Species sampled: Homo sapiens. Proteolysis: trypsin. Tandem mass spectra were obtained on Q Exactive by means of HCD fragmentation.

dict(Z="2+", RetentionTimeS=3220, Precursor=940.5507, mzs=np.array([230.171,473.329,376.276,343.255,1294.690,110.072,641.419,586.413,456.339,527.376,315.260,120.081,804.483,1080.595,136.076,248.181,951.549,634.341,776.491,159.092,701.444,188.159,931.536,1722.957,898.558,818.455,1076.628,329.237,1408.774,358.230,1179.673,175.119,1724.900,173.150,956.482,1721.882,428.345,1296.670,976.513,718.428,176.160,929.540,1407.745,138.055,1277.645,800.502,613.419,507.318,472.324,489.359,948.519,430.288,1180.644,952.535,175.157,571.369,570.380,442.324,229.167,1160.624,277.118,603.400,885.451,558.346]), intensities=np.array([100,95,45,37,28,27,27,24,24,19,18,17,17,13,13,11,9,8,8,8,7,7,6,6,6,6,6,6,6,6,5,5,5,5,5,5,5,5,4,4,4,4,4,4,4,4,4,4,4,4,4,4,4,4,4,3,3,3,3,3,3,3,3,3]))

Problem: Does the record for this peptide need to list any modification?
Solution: Yes: a TMT 6/10/11-plex tag on the N-terminus and a TMT 6/10/11-plex tag on K12.

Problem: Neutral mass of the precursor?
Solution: First m/z − 1.00728, then × 2: 1879.087 Da.

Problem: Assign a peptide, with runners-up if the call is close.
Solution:
1) [TMT6plex]-LLANYFEVDIPK[TMT6plex]: very high

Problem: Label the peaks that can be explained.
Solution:
| m/z | ion |
|---|---|
| 230.17 | tag ion |
| 473.33 | y2 |
| 376.28 | y1 |
| 343.26 | b1 |
| 1294.69 | b9 |
| 641.42 | b4 |
| 586.41 | y3 |
| 456.34 | b2 |
| 527.38 | b3 |
| 315.26 | a1 |
| 120.08 | imm(F) |
| 804.48 | b5 |
| 1080.60 | b7 |
| 136.08 | imm(Y) |
| 951.55 | b6 |
| 776.49 | a5 |
| 701.44 | y4 |
| 1076.63 | y7 |
| 1179.67 | b8 |
| 428.35 | a2 |
| 800.50 | y5 |
| 277.12 | int. FE |